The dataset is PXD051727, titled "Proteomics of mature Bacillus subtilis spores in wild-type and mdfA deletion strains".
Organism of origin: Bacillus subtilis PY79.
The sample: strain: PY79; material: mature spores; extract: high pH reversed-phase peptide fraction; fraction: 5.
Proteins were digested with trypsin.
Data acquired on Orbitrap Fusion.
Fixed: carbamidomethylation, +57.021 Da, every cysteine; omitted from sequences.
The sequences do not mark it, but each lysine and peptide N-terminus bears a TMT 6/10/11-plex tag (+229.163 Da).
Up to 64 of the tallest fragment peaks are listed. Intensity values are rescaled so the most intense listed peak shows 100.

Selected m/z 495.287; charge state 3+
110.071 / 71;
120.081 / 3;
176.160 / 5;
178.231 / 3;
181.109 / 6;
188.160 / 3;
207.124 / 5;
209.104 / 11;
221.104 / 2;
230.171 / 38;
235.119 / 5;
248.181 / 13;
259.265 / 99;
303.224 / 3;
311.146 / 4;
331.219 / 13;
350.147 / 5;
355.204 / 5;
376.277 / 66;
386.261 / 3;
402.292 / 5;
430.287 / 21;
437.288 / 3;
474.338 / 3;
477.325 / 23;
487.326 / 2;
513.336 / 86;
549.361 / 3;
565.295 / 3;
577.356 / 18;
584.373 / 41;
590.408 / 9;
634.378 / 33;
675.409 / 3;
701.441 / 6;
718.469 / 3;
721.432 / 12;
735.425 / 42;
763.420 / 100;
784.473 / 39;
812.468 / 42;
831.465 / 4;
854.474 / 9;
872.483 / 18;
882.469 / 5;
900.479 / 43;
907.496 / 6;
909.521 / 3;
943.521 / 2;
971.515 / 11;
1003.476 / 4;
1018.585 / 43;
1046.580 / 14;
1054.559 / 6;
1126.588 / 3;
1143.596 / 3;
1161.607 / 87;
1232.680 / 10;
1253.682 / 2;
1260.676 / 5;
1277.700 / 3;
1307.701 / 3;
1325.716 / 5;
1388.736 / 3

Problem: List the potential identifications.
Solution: TVFGEHAHK
Probability: 99%
Other contenders: -

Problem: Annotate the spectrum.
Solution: [(763.420, "b(5)"), (513.336, "y(2)"), (110.071, "imm(H)"), (376.277, "y(1)"), (900.479, "b(6)"), (735.425, "a(5)"), (584.373, "y(3)"), (230.171, "cleaved tag"), (634.378, "b(4)"), (430.287, "b(2)"), (577.356, "b(3)"), (872.483, "a(6)"), (331.219, "b(1)"), (721.432, "y(4)"), (971.515, "b(7)"), (209.104, "int HA"), (907.496, "y(6)"), (181.109, "int HA-CO"), (1054.559, "y(7)"), (402.292, "a(2)"), (882.469, "b(6)-H2O"), (549.361, "a(3)"), (120.081, "imm(F)"), (303.224, "a(1)"), (943.521, "a(7)")]

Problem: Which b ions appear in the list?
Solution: b1, b2, b3, b4, b5, b6 and b7.

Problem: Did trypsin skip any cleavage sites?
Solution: No missed cleavages.

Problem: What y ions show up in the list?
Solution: y1, y2, y3, y4, y6 and y7.